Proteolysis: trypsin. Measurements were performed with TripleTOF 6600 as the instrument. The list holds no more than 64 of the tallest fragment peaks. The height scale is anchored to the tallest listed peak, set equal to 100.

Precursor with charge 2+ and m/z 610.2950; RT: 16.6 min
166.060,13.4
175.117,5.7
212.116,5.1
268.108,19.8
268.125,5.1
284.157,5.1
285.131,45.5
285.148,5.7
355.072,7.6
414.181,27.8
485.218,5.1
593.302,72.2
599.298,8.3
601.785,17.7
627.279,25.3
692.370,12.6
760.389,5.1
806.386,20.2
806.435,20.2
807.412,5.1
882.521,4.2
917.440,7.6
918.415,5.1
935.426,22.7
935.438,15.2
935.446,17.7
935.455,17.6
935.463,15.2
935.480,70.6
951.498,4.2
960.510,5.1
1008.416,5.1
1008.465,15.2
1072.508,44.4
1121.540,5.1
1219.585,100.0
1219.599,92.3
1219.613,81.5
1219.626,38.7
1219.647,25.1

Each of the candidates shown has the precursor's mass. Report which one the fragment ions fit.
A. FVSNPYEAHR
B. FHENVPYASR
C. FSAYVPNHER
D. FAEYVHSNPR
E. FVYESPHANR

It's B: FHENVPYASR.

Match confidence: 0.99
Fragment annotation:
175.12	y1
285.13	b2
414.18	b3
593.30	y5
601.79	parent-17^2+
627.28	b5
692.37	y6
917.44	y8-18
918.42	y8-17
935.46	y8
1072.51	y9
1219.59	parent